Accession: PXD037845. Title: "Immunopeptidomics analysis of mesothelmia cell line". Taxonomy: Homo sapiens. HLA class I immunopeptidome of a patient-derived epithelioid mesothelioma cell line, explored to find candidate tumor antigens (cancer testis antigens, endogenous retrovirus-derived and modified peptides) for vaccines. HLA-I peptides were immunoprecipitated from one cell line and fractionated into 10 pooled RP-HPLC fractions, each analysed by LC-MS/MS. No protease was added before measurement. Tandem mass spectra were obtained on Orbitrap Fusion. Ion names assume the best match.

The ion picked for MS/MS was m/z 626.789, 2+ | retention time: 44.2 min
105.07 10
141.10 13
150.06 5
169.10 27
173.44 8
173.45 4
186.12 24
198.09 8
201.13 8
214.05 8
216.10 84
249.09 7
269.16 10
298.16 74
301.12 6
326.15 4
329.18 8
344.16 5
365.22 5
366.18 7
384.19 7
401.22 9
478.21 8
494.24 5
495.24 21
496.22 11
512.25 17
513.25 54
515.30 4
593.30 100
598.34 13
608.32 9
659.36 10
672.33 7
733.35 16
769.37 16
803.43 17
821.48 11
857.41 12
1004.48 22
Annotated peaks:
ion	m/z
y3 +FAK	365.22
y6 +GSY	672.33
y8 +GQ	857.41
y9 +F	1004.48
b2 +TM(+15.99)	249.09
y9-NH3^2+	494.24
Suggested sequence: TM(+15.99)FGQGSYFAK
Confidence: 90%
Mods: oxidation on M2
Formula: C57H81N13O17S
Calculated monoisotopic mass: 1251.5594 Da
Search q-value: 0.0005
From protein: Protein mono-ADP-ribosyltransferase TIPARP (TIPARP, Q7Z3E1)
Protein positions: 557-567
Observed mass: 1251.563 Da
Order taken from the database: T1-M2, G4-Q5, G6-Y8, F9-K11